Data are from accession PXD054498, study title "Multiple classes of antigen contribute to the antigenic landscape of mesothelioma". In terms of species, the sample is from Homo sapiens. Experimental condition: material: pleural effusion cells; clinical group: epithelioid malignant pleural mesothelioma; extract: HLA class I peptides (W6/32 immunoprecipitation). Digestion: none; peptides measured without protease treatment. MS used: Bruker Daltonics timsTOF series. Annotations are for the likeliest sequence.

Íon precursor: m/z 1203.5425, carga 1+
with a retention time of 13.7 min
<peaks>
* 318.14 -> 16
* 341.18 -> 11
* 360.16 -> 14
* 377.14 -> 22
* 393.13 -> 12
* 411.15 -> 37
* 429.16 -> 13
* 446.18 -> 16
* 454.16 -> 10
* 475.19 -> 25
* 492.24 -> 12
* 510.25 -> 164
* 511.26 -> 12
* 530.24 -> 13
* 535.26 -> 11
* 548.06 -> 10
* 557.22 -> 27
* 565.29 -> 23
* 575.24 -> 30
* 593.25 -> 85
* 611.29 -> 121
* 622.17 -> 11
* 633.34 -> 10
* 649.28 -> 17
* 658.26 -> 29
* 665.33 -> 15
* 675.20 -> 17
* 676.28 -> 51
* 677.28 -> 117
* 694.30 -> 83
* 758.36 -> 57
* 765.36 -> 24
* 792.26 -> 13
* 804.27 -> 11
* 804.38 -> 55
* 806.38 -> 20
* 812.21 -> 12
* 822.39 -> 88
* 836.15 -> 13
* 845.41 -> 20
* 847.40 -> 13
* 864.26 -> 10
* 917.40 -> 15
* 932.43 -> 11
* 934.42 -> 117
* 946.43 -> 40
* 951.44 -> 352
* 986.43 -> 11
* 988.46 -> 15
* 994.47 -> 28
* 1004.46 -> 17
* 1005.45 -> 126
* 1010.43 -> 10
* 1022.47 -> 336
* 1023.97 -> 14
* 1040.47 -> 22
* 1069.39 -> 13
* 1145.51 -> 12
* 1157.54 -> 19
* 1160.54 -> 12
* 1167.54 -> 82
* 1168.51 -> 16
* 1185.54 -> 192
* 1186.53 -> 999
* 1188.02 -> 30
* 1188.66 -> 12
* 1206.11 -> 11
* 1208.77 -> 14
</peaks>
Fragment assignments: y4 510.25, y5 611.29, y6 758.36, y7 845.41, y8 946.43, b4 446.18, b5 593.25, b6 694.30, b7 822.39, b8 951.44, b9 1022.47, y4-H2O 492.24, b5-H2O 575.24, b6-H2O 676.28, b6-NH3 677.28, b7-H2O 804.38, b8-NH3 934.42, b9-H2O 1004.46, b9-NH3 1005.45, a9 994.47, parent-H2O 1185.54, parent-NH3 1186.53, y4 13C 511.26
First choice: QETSFTKEAY
How sure: confident
Modified residues: none
Calculated mass: 1202.5455 Da
Intensity explained: 80%
Cleavages seen: 8 of 9
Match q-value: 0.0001
Residues whose order the peaks leave open: Q1-E2